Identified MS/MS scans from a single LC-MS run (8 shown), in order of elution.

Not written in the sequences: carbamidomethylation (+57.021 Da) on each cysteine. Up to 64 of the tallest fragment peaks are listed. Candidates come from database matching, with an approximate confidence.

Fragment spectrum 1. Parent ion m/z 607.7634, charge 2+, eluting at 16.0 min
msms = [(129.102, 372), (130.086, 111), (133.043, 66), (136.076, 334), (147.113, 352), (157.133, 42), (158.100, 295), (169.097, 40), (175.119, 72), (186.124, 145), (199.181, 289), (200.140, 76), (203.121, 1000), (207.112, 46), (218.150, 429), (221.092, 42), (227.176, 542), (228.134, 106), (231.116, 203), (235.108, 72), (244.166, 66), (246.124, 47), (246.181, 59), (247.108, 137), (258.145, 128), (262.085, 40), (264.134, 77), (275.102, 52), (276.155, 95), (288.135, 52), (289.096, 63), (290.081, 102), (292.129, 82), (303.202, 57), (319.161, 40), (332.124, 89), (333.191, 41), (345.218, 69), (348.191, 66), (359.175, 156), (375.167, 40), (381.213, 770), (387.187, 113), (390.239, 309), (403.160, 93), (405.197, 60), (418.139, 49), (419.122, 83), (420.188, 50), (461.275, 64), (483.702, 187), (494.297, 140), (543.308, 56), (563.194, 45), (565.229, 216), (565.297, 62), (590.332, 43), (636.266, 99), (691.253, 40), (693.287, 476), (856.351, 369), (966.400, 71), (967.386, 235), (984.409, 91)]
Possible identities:
* MVQYGACEEK (99%)
What each peak is:
| m/z | ion |
|---|---|
| 129.102 | y1-18 |
| 130.086 | y1-17 |
| 133.043 | imm(C(cam)) |
| 136.076 | imm(Y) |
| 147.113 | y1 |
| 200.140 | int(VQ-28) |
| 203.121 | a2 |
| 221.092 | int(YG) |
| 228.134 | int(VQ) |
| 231.116 | b2 |
| 258.145 | y2-18 |
| 262.085 | int(CE-28) |
| 264.134 | int(QY-28) |
| 276.155 | y2 |
| 289.096 | int(GAC) |
| 290.081 | int(CE) |
| 292.129 | int(QY) |
| 359.175 | b3 |
| 387.187 | y3-18 |
| 405.197 | y3 |
| 418.139 | int(GACE) |
| 419.122 | int(CEE) |
| 420.188 | int(QYGA) |
| 483.702 | y8-18(2+) |
| 565.229 | y4 |
| 636.266 | y5 |
| 693.287 | y6 |
| 856.351 | y7 |
| 966.400 | y8-18 |
| 967.386 | y8-17 |
| 984.409 | y8 |

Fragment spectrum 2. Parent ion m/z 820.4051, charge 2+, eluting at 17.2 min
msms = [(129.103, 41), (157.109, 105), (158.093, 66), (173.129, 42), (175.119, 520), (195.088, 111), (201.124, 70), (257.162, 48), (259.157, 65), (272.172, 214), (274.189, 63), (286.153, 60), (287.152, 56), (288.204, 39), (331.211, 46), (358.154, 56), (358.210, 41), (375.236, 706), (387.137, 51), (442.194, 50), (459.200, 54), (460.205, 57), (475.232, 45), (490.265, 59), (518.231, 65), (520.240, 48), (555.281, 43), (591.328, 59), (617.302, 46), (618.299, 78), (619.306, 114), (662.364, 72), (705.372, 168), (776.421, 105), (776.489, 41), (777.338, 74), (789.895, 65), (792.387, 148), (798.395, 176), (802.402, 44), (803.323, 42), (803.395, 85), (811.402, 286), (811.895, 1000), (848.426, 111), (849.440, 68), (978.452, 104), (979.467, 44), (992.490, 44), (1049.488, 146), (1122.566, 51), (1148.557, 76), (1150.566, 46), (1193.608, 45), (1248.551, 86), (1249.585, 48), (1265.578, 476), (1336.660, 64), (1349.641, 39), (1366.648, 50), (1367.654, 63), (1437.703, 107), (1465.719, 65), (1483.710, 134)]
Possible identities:
* RFSTVAGESGSADTVR (99%)
What each peak is:
| m/z | ion |
|---|---|
| 157.109 | y1-18 |
| 158.093 | y1-17 |
| 173.129 | int(TV-28) |
| 175.119 | y1 |
| 201.124 | int(TV) |
| 257.162 | y2-17 |
| 274.189 | y2 |
| 287.152 | b2-17 |
| 358.210 | y3-17 |
| 375.236 | y3 |
| 475.232 | b4-17 |
| 490.265 | y4 |
| 591.328 | b5 |
| 662.364 | b6 |
| 792.387 | y8 |
| 811.402 | p-18(2+) |
| 811.895 | p-17(2+) |
| 848.426 | b8 |
| 978.452 | y10 |
| 992.490 | b10 |
| 1049.488 | y11 |
| 1148.557 | y12 |
| 1150.566 | b12 |
| 1248.551 | b13-17 |
| 1265.578 | b13 |
| 1483.710 | y15 |

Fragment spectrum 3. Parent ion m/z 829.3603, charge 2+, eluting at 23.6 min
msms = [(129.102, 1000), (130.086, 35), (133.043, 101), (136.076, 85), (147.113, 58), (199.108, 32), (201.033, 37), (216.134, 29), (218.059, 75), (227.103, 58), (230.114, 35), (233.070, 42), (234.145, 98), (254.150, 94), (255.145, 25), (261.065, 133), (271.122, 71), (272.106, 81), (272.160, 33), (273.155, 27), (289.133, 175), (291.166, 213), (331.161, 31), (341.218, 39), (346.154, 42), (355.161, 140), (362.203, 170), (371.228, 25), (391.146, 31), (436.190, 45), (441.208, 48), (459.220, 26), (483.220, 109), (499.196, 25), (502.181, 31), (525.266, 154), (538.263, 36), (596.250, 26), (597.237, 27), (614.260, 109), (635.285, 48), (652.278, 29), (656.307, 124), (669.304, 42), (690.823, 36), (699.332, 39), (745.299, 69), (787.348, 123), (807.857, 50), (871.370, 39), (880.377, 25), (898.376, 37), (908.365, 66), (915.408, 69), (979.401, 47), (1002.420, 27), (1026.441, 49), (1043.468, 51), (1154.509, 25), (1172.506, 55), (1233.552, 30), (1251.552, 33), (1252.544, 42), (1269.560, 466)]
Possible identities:
* (+43.01)-GCKPEQQMMYAGSK (99%)
What each peak is:
| m/z | ion |
|---|---|
| 129.102 | y1-18 |
| 130.086 | y1-17 |
| 133.043 | imm(C(cam)) |
| 136.076 | imm(Y) |
| 147.113 | y1 |
| 199.108 | int(PE-28) |
| 216.134 | y2-18 |
| 227.103 | int(PE) |
| 233.070 | a2 |
| 234.145 | y2 |
| 261.065 | b2 |
| 273.155 | y3-18 |
| 289.133 | int(CK) |
| 291.166 | y3 |
| 355.161 | int(PEQ) |
| 362.203 | y4 |
| 391.146 | int(QMM) |
| 436.190 | b7(2+) |
| 483.220 | int(PEQQ) |
| 525.266 | y5 |
| 614.260 | int(PEQQM) |
| 635.285 | y11(2+) |
| 656.307 | y6 |
| 690.823 | y12-17(2+) |
| 699.332 | y12(2+) |
| 745.299 | int(PEQQMM) |
| 787.348 | y7 |
| 871.370 | b7 |
| 898.376 | y8-17 |
| 915.408 | y8 |
| 1002.420 | b8 |
| 1026.441 | y9-17 |
| 1043.468 | y9 |
| 1172.506 | y10 |
| 1251.552 | y11-18 |
| 1252.544 | y11-17 |
| 1269.560 | y11 |

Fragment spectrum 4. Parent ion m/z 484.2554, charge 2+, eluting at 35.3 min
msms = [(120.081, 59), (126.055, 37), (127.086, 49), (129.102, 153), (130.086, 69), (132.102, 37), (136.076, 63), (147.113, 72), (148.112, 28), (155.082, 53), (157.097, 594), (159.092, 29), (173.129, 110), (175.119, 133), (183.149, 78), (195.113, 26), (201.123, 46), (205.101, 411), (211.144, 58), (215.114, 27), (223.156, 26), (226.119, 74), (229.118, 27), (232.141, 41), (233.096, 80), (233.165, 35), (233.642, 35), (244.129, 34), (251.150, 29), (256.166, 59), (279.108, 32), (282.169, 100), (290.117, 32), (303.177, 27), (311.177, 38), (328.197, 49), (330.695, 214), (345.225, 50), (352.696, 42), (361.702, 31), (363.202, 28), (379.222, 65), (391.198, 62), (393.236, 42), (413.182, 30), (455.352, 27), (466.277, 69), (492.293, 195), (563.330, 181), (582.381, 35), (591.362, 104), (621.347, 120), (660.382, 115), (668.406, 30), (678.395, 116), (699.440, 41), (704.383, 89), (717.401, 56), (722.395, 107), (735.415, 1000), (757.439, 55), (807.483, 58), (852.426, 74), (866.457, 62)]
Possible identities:
* TMGSVFIGR (99%)
What each peak is:
| m/z | ion |
|---|---|
| 120.081 | imm(F) |
| 175.119 | y1 |
| 205.101 | a2 |
| 215.114 | y2-17 |
| 226.119 | int(GSV-18) |
| 232.141 | y2 |
| 233.096 | b2 |
| 244.129 | int(GSV) |
| 290.117 | b3 |
| 328.197 | y3-17 |
| 330.695 | y6-18(2+) |
| 345.225 | y3 |
| 391.198 | int(GSVF) |
| 492.293 | y4 |
| 591.362 | y5 |
| 660.382 | y6-18 |
| 678.395 | y6 |
| 717.401 | y7-18 |
| 735.415 | y7 |
| 866.457 | y8 |

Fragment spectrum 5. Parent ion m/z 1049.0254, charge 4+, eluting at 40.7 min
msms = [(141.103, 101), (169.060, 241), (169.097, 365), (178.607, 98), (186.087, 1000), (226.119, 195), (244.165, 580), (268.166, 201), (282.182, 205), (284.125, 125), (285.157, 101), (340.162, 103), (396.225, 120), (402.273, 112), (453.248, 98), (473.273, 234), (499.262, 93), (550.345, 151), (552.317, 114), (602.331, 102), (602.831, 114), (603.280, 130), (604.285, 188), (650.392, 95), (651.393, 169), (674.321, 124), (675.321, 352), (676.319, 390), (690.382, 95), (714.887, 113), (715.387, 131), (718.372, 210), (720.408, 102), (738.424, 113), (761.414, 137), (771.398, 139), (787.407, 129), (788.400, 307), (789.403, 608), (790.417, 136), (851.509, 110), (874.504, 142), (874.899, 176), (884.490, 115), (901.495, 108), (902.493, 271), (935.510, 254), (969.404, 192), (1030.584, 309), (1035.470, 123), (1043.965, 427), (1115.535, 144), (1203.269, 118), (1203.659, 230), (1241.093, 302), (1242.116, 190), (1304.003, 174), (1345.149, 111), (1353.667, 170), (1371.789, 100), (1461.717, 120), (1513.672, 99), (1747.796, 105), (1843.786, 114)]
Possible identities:
* ANVPAVQQTLIHSQPQPALLPNQPHTHCPEVDSDTQPK (90%)
What each peak is:
| m/z | ion |
|---|---|
| 169.060 | b2-17 |
| 186.087 | b2 |
| 244.165 | y2 |
| 268.166 | int(VPA) |
| 282.182 | int(PAL) |
| 285.157 | b3 |
| 340.162 | int(PNQ) |
| 396.225 | int(PAVQ) |
| 453.248 | b5 |
| 473.273 | y4 |
| 552.317 | b6 |
| 675.321 | y6 |
| 790.417 | b8-18 |
| 1035.470 | y18-17(2+) |
| 1043.965 | y18(2+) |
| 1115.535 | y10 |
| 1241.093 | y22(2+) |
| 1345.149 | y24-17(2+) |
| 1353.667 | y24(2+) |
| 1513.672 | y13 |
| 1747.796 | y15 |

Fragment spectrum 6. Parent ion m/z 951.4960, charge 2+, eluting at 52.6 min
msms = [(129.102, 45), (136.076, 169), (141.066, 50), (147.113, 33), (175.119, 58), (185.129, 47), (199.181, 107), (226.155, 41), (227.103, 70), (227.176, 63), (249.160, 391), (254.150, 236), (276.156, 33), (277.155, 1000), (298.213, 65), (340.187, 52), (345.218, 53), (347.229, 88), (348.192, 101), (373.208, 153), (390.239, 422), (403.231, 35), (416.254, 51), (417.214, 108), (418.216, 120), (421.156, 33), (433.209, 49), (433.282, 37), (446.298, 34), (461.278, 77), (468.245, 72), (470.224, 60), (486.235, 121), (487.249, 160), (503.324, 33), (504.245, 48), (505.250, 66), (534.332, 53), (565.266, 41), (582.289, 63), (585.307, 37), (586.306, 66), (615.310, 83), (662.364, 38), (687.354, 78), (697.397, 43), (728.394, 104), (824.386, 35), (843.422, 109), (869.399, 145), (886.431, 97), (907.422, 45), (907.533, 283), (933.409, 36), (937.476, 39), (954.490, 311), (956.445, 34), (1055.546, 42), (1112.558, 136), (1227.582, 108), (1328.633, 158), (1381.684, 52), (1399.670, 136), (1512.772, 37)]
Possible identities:
* LYLIATN(+0.98)GTPELQNPEK (99%)
What each peak is:
| m/z | ion |
|---|---|
| 129.102 | y1-18 |
| 136.076 | imm(Y) |
| 147.113 | y1 |
| 185.129 | int(IA) |
| 199.181 | int(LI-28) |
| 227.103 | int(PE) |
| 227.176 | int(LI) |
| 249.160 | a2 |
| 276.156 | y2 |
| 277.155 | b2 |
| 298.213 | int(LIA) |
| 340.187 | int(PEL) |
| 373.208 | y3 |
| 390.239 | b3 |
| 461.278 | int(YLIA) |
| 468.245 | int(PELQ) |
| 470.224 | y4-17 |
| 487.249 | y4 |
| 503.324 | b4 |
| 582.289 | int(PELQN) |
| 615.310 | y5 |
| 728.394 | y6 |
| 954.490 | y8 |
| 1055.546 | y9 |
| 1112.558 | y10 |
| 1227.582 | y11 |
| 1328.633 | y12 |
| 1399.670 | y13 |

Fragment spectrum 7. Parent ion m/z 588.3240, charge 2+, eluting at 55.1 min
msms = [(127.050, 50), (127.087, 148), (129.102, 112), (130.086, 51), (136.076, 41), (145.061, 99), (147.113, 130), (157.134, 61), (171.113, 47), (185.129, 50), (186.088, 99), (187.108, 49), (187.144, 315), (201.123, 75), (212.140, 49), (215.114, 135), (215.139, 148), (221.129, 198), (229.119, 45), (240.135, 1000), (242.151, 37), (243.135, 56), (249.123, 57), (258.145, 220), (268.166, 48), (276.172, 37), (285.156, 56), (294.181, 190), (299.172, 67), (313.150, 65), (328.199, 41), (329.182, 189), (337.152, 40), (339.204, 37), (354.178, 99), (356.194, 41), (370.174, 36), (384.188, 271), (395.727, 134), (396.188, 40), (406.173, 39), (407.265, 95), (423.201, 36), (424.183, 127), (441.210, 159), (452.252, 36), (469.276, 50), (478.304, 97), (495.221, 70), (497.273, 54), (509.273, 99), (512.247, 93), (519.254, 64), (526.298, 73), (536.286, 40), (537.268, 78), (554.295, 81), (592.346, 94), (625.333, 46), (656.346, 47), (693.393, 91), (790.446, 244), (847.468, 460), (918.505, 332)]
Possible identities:
* (+43.01)-TLAGPTNAIFK (99%)
What each peak is:
| m/z | ion |
|---|---|
| 129.102 | y1-18 |
| 130.086 | y1-17 |
| 145.061 | b1 |
| 147.113 | y1 |
| 157.134 | int(LA-28) |
| 185.129 | int(LA) |
| 186.088 | int(NA) |
| 240.135 | b2-18 |
| 242.151 | int(LAG) |
| 258.145 | b2 |
| 276.172 | y2-18 |
| 294.181 | y2 |
| 299.172 | int(NAI) |
| 313.150 | int(PTN) |
| 329.182 | b3 |
| 339.204 | int(LAGP) |
| 370.174 | int(GPTN) |
| 384.188 | int(PTNA) |
| 395.727 | y7(2+) |
| 407.265 | y3 |
| 478.304 | y4 |
| 497.273 | int(PTNAI) |
| 592.346 | y5 |
| 693.393 | y6 |
| 790.446 | y7 |
| 847.468 | y8 |
| 918.505 | y9 |

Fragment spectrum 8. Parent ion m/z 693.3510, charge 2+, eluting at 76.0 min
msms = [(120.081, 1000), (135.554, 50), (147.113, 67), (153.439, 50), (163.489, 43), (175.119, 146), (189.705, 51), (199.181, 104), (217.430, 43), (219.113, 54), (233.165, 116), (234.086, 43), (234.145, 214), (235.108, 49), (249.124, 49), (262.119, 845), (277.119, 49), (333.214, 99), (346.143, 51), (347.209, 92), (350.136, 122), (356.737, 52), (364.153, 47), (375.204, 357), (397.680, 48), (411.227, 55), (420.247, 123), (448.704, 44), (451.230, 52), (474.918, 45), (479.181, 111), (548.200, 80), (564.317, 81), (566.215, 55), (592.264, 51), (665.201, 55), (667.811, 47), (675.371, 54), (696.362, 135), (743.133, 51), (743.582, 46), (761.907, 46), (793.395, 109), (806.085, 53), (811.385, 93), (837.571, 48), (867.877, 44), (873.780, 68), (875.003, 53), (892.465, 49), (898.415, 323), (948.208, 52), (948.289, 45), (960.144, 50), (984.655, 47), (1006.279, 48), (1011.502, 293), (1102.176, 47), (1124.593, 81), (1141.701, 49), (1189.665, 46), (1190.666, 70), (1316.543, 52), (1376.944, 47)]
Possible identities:
* (+43.01)-AFIISDFESVSK (99%)
What each peak is:
| m/z | ion |
|---|---|
| 120.081 | imm(F) |
| 147.113 | y1 |
| 234.145 | y2 |
| 249.124 | int(FE-28) |
| 262.119 | b2 |
| 277.119 | int(FE) |
| 333.214 | y3 |
| 346.143 | int(FES-18) |
| 347.209 | a3 |
| 350.136 | int(SDF) |
| 364.153 | int(FES) |
| 375.204 | b3 |
| 397.680 | y7-17(2+) |
| 420.247 | y4 |
| 479.181 | int(SDFE) |
| 696.362 | y6 |
| 811.385 | y7 |
| 898.415 | y8 |
| 1011.502 | y9 |
| 1124.593 | y10 |

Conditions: Source species: Homo sapiens. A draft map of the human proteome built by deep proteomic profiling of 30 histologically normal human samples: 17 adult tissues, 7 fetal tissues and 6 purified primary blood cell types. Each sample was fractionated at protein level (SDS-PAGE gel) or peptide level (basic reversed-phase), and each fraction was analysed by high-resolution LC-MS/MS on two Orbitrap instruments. The sample: clinical group: histologically normal; time: adult; material: monocytes; extract: basic reversed-phase peptide fractionation; method: basic reversed-phase fractionation, LTQ Orbitrap Elite; fraction: 25. The experiment used HCD for fragmentation.